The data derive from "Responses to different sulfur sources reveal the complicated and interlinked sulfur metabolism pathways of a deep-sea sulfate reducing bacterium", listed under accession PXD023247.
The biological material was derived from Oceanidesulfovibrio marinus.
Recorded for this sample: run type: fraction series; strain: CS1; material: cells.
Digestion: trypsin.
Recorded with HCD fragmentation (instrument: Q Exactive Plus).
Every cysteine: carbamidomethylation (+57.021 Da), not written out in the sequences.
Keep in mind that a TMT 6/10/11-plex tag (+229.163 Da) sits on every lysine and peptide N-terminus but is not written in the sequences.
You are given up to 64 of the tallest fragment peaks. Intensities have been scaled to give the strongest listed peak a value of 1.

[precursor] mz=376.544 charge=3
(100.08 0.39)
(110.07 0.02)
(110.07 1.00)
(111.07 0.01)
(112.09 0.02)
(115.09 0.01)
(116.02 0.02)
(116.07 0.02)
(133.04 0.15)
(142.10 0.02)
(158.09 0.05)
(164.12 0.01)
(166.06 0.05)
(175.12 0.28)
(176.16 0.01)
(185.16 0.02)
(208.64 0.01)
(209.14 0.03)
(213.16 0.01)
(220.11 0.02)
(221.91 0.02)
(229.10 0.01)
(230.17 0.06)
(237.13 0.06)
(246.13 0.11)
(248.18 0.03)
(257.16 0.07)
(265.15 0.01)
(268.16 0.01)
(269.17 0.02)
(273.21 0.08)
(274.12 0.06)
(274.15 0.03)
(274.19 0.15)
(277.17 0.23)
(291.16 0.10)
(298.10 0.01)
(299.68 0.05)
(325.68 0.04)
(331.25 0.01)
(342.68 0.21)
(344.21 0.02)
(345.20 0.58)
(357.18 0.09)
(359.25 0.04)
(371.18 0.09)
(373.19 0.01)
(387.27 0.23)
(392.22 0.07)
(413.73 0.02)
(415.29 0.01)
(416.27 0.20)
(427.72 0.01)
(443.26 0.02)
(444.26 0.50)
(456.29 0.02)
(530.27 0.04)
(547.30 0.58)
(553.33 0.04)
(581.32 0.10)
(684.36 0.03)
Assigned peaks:
y1 +R 175.12
y2 +V 274.19
y3 +I 387.27
y4 +C 547.30
y4^2+ 274.15
y5 +H 684.36
y5^2+ 342.68
y6^2+ +V 392.22
b1 +D 345.20
b2 +V 444.26
b3 +H 581.32
b3^2+ 291.16
b4^2+ +C 371.18
b5^2+ +I 427.72
y1-NH3 158.09
y2-NH3 257.16
y4-NH3 530.27
a2 416.27
a3 553.33
int(IV-CO) 185.16
int(VH-CO) 209.14
int(IV) 213.16
int(VH) 237.13
int(CI-CO) 246.13
int(CI) 274.12
int(HC) 298.10
int(CIV) 373.19
Imm-H 110.07
Imm-R-NH3 112.09
Imm-C(cam) 133.04
intact tag 230.17
Possible sequences:
  DVHCIVR: 99%
Modified residues: only the fixed ones | Chemical formula: C45[13C]4H83N14[15N]O13S | Backbone bonds with an ion: 6 of 6 | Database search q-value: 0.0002 | Source protein: Adenylosuccinate synthetase (purA, A0ABX6NJT5) | Position in protein: 26-32 | Organism: Oceanidesulfovibrio marinus | Observed mass: 1126.610 Da | Residues whose order the peaks leave open: none